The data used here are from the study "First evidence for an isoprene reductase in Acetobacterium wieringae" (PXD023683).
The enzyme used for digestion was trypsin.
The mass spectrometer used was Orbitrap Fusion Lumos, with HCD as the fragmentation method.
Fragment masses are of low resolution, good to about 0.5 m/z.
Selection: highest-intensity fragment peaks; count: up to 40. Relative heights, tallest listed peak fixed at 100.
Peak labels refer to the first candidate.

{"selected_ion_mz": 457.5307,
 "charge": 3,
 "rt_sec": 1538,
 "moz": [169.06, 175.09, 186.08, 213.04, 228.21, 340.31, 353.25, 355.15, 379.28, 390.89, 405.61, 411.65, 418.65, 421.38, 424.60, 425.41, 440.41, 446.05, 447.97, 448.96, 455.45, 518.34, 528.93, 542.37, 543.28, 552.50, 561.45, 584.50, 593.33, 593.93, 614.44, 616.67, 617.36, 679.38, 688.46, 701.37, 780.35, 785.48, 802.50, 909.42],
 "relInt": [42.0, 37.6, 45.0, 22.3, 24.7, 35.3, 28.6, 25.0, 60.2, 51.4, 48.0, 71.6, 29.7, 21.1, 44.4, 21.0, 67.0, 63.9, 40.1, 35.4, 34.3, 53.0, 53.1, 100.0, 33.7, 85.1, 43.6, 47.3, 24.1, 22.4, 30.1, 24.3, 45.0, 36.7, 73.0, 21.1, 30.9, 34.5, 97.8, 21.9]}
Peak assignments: y1+ at 175.09, y3+ at 379.28, y4+ at 542.37, y5+ at 679.38, y5++ at 340.31, y6+ at 780.35, y6++ at 390.89, y7+ at 909.42, y7++ at 455.45, y8++ at 528.93, y8+++ at 353.25, y9++ at 593.33, b2+ at 186.08, y4+ isotope at 543.28
Top hit: GQEM[+15.9949]ETHYFGR
Estimated probability: 99%
PTMs: oxidation on M4; Formula: C58H83N17O20S; Theoretical neutral mass: 1369.5721 Da; Precursor error: -1.3 ppm; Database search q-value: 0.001; Order not shown by the fragments: G1-Q2, F9-G10